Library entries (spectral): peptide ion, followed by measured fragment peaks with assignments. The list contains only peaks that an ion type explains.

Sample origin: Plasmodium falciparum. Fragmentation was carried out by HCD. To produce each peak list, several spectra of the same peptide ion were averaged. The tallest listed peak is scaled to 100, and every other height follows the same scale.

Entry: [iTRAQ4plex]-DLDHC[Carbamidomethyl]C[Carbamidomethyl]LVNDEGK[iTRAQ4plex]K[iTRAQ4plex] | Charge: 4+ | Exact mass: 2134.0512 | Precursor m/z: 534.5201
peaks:
110.072   65 = Imm-H
133.044   30 = Imm-C(cam)
145.109   12 = cleaved tag
246.128   18 = int C[Carbamidomethyl]L-CO
260.137   14 = b1
274.123   14 = int C[Carbamidomethyl]L
291.216   28 = y1
310.722   33 = y3(2+)
313.158   26 = b4(2+)
321.070   13 = int C[Carbamidomethyl]C[Carbamidomethyl]
366.238   39 = y4-H2O(2+)
375.243   62 = y4(2+)
393.174   25 = b5(2+)
432.757   14 = y5(2+)
473.190   36 = b6(2+)
481.266   11 = y6-NH3(2+)
488.250   100 = b3
489.779   62 = y6(2+)
529.732   10 = b7(2+)
530.020   10 = precursor-H2O(4+)
530.271   10 = precursor-NH3(4+)
539.313   62 = y7(2+)
595.856   34 = y8(2+)
597.315   15 = a4
620.437   12 = y3
625.310   26 = b4
675.872   24 = y9(2+)
755.887   12 = y10(2+)
978.551   11 = y6
$$$$
Conf.: firm

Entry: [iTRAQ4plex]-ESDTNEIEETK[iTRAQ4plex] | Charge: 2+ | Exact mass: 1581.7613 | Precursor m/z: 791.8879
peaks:
145.107   9 = cleaved tag
291.214   28 = y1
361.184   7 = b2
392.262   61 = y2
476.211   100 = b3
503.294   14 = y3-H2O
521.305   25 = y3
559.247   9 = b4-H2O
577.259   9 = b4
632.339   13 = y4-H2O
650.349   43 = y4
691.302   15 = b5
763.431   18 = y5
782.885   30 = precursor-H2O(2+)
820.346   30 = b6
874.466   6 = y6-H2O
892.472   16 = y6
933.428   12 = b7
1107.567   9 = y8
$$$$
Conf.: firm

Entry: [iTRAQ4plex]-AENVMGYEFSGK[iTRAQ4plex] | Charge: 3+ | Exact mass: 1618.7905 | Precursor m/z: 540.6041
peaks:
102.055   14 = Imm-E
104.053   16 = Imm-M
136.076   100 = Imm-Y
145.108   13 = cleaved tag
193.098   22 = int GY-CO
216.146   5 = b1
221.093   7 = int GY
231.114   6 = int VM
265.119   5 = int YE-CO
291.216   40 = y1
293.114   6 = int YE
345.193   6 = b2
348.238   52 = y2
417.260   3 = y3-H2O
431.238   4 = a3
435.270   64 = y3
459.234   59 = b3
530.308   23 = a4
558.303   61 = b4
564.327   4 = y4-H2O
582.339   35 = y4
689.344   13 = b5
693.371   7 = y5-H2O
711.382   9 = y5
746.366   34 = b6
881.434   4 = a7
909.430   4 = b7
931.468   4 = y7
1038.472   4 = b8
$$$$
Conf.: firm

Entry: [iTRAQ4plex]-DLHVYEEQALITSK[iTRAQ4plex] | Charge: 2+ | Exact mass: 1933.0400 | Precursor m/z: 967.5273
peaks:
110.072   18 = Imm-H
136.076   10 = Imm-Y
145.109   18 = cleaved tag
209.141   10 = int HV-CO
237.136   8 = int HV
251.152   16 = int LH
260.138   23 = b1
291.216   61 = y1
345.228   9 = a2
350.220   10 = int LHV
373.222   34 = b2
378.249   42 = y2
479.297   67 = y3
482.287   58 = a3
510.282   100 = b3
579.784   9 = b8(2+)
581.356   13 = a4
592.382   32 = y4
609.351   44 = b4
615.303   6 = b9(2+)
705.466   19 = y5
772.416   11 = b5
776.504   17 = y6
901.459   12 = b6
904.567   9 = y7
1030.501   8 = b7
1033.606   12 = y8
1158.564   9 = b8
1162.650   13 = y9
1229.597   10 = b9
1325.713   30 = y10
1424.779   10 = y11
$$$$
Conf.: firm

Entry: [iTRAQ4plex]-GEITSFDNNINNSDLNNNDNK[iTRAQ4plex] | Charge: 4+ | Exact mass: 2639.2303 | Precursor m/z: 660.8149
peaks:
145.109   32 = cleaved tag
184.073   27 = int NS-H2O
200.140   16 = int NI-CO
202.083   19 = int NS
228.135   18 = int NI
229.095   44 = int NN
230.079   23 = int DN
263.104   11 = int FD
291.217   93 = y1
331.176   63 = b2
388.233   19 = y2-NH3
405.261   100 = y2
416.265   14 = a3
444.261   69 = b3
520.286   29 = y3
527.298   45 = b4-H2O
545.309   29 = b4
614.331   43 = b5-H2O
632.342   32 = b5
634.332   25 = y4
731.349   13 = y5-NH3
748.374   16 = y5
761.399   17 = b6-H2O
845.396   18 = y6-NH3
862.418   15 = y6
894.440   30 = b7
1008.481   15 = b8
1122.526   18 = b9
$$$$
Conf.: firm